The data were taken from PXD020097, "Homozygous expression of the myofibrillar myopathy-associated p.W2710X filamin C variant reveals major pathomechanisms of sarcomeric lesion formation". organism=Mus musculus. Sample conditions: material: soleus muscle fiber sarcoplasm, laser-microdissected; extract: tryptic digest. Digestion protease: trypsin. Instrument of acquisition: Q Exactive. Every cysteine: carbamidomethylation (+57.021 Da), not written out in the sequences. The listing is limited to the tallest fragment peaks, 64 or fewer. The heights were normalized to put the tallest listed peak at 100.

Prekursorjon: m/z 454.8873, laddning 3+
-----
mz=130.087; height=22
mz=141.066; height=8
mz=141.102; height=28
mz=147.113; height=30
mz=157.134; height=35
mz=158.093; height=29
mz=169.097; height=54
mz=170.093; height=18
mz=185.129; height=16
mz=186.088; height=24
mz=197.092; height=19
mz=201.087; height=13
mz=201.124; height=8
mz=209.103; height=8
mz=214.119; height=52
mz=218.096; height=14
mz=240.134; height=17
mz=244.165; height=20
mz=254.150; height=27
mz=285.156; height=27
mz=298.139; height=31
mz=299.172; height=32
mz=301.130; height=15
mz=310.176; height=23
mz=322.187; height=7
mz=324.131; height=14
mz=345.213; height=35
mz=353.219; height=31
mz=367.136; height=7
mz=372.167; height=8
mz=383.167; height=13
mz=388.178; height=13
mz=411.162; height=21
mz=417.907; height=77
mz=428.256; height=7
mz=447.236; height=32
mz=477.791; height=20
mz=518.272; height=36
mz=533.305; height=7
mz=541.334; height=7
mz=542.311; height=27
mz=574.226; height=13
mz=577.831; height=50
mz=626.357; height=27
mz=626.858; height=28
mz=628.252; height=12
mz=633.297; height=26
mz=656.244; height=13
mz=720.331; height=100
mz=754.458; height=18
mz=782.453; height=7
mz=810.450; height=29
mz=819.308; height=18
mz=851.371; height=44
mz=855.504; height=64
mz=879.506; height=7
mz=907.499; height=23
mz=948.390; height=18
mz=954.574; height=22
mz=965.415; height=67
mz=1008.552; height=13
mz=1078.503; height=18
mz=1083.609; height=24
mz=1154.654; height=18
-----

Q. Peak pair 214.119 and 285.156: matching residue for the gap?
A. The gap comes to 71.037. The residue that fits is alanine (A), residue mass 71.037.

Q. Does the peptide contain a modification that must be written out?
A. No, there is none to report.

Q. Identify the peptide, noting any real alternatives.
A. VNAINMSDAHYK, probability 0.99

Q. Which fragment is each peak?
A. y1-NH3 130.087, y1 147.113, b2-NH3 197.092, b2 214.119, b3 285.156, internal NAI 299.172, y2 310.176, internal DAH 324.131, internal AHY 372.167, internal SDAH 411.162, y3 447.236, y4 518.272, y5 633.297, y6 720.331, y7 851.371, y8-NH3 948.390, y8 965.415, y9 1078.503

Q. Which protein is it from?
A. Nebulin (Neb, A0A571BF58), residues 1525 to 1536.

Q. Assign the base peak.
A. Ion: y6. m/z: 720.331. Corresponds to the last 6 residues (SDAHYK), charge 1+.

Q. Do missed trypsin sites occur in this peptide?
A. The peptide contains none.

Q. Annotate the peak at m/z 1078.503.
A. m/z 1078.503, ion y9, the last 9 residues (INMSDAHYK), charge 1+.